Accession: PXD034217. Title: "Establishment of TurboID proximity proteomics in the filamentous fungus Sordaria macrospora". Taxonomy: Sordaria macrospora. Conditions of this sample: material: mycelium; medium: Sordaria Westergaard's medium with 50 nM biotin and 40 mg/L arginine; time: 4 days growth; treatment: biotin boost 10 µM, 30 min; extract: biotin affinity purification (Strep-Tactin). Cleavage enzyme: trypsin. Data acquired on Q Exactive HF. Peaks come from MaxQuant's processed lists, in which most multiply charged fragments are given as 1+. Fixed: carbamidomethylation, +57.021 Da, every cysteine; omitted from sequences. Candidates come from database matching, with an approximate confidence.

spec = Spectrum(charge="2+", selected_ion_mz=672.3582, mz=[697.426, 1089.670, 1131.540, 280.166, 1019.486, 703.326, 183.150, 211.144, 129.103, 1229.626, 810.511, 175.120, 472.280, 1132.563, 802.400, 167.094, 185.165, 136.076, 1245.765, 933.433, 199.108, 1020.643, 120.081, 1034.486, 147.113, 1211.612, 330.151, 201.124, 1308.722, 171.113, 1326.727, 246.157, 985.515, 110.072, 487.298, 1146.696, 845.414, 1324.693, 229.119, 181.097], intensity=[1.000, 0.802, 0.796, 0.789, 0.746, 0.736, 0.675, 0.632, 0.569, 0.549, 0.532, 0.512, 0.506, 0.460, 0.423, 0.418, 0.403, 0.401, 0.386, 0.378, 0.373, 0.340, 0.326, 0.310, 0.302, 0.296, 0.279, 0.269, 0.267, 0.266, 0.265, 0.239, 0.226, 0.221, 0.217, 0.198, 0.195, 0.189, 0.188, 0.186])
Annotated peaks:
- y1 +K, 147.113
- y7, 703.326
- y8 +V, 802.400
- y9 +M, 933.433
- y10 +T, 1034.486
- y11 +P, 1131.540
- y1-18, 129.103
- a2, 185.165
Ranking:
1. VLPTMVGPESGEK (90%)
Modified residues: none
Elemental formula: C58H98N14O20S
Calculated monoisotopic mass: 1342.6803 Da
Error: +16.1 ppm
Bond coverage: 6 of 12
Protein match: Nitrate reductase [NADPH] (SMACR_01692, A0A8S9A6W3)
Location: 370-382
Taxon: Sordaria macrospora